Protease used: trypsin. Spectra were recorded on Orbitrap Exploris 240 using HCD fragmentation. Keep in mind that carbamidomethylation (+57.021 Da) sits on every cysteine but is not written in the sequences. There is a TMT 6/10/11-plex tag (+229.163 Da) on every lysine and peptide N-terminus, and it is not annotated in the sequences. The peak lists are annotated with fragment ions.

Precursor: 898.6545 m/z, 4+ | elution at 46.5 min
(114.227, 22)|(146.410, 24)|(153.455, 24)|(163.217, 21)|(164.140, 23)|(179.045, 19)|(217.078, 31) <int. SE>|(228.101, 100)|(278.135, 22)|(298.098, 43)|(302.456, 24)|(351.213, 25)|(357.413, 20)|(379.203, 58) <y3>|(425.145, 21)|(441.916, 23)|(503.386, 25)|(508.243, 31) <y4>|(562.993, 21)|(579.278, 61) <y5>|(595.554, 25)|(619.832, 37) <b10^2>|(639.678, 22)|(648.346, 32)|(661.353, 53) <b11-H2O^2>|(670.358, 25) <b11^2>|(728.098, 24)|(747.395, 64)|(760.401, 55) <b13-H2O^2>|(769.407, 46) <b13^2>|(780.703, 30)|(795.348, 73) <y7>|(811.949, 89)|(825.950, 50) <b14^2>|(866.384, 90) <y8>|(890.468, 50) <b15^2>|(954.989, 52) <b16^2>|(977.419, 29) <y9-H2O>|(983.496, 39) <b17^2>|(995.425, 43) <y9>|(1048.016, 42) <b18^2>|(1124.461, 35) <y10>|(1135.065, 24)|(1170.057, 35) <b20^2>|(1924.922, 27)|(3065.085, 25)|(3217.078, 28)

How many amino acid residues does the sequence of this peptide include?
Number of residues: 31.

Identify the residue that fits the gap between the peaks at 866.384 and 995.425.
Difference 129.041, in line with glutamate (E) (residue mass 129.043).

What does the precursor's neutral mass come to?
Computed: 3590.589 Da. Method: (m/z − 1.00728) × 4.

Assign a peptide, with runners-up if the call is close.
RRPGASPTGETPTIEEGEEDEEEASEAEGFR (99%)